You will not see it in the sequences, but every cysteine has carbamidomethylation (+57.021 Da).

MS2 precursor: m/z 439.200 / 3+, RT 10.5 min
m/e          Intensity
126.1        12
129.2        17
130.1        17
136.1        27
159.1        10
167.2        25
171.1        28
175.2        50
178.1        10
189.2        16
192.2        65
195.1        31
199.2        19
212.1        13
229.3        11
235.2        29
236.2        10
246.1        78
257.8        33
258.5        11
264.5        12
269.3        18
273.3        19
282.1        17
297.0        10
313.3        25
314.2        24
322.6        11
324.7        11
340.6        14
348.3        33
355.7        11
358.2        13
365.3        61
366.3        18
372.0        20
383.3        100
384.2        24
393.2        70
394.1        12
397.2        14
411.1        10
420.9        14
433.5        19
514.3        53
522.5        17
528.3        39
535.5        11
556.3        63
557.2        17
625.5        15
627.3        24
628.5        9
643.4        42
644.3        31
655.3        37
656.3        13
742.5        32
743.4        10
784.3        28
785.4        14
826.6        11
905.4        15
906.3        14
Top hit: ESGHYVEMHAR
Confidence in the match: confident
Molecular formula: C55H82N18O18S
Measured neutral mass: 1314.578 Da
Fragment assignments:
383.3 → y3+
246.1 → y2+ or a3+
192.2 → y3++
556.3 → b5-H2O+
365.3 → y3-H2O+
514.3 → y4+
175.2 → y1+
643.4 → y5+
257.8 → y4++
348.3 → y8+++
742.5 → y6+
784.3 → b7-H2O+
136.1 → immonium Y
384.2 → y3+ isotope
372.0 → y6++
433.5 → parent-H2O+++
366.3 → y3-H2O+ isotope
557.2 → b5-H2O+ isotope
189.2 → a2+
905.4 → y7+
785.4 → b7-H2O+ isotope
411.1 → b4+
743.4 → y6+ isotope

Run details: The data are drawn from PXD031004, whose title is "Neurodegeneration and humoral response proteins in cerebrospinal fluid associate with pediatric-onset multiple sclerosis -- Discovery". Species: Homo sapiens. Experimental condition: material: cerebrospinal fluid; time: first demyelinating attack. Digestion of the proteins employed trypsin. The peptides were measured on Orbitrap Fusion. Fragments were measured at unit resolution, so match them within 0.5 m/z.